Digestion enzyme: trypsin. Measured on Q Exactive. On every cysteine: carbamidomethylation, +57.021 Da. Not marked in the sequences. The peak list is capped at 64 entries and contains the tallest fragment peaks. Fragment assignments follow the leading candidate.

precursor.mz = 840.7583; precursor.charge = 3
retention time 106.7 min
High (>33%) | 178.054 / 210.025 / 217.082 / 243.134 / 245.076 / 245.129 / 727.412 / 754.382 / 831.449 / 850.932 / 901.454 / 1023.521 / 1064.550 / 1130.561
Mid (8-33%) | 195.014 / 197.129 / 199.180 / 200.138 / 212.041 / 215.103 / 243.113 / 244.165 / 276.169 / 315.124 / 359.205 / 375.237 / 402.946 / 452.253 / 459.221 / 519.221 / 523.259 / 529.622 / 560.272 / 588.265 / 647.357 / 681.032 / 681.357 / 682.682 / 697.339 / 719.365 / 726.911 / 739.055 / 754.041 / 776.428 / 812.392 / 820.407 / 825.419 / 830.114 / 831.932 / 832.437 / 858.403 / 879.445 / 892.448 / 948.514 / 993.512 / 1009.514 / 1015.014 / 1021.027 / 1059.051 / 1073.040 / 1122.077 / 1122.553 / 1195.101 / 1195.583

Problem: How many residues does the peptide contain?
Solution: 24 amino acid residues.

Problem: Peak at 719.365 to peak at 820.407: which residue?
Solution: It works out to 101.042, which fits threonine (T) (residue mass 101.048).

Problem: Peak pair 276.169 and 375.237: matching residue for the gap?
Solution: The peaks are 99.068 apart, matching valine (V) with residue mass 99.068.

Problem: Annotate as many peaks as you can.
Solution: y6+ = 719.365, y7+ +T = 820.407, b2+ +KF = 276.169, b3+ +V = 375.237, b6+ +SGQ = 647.357, b9+ +KSM = 993.512, b10+ +A = 1064.550, b14++ = 697.339, b17++ +LGH = 850.932, b18++ +T = 901.454, b20++ +PF = 1023.521, b21++ +V = 1073.040, b22++ +D = 1130.561, b23++ +E = 1195.101, y2-H2O+ = 243.134, b18-H2O++ = 892.448, b20-NH3++ = 1015.014, internal PFVD = 459.221, internal PFVDE = 588.265

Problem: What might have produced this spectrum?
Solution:
* KFVSGQKSMAASGNLGHTPFVDEL (99%)

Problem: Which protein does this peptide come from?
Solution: Cytochrome b-c1 complex subunit 2, mitochondrial (UQCRC2, P22695, Homo sapiens), residues 430 to 453.

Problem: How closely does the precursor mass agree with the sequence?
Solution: The mass error is +2.1 ppm, as the calculated m/z is 840.7566.

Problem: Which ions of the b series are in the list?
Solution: b2, b3, b6, b9, b10, b14, b17, b18, b20, b21, b22 and b23.

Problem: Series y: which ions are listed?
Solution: y6 and y7.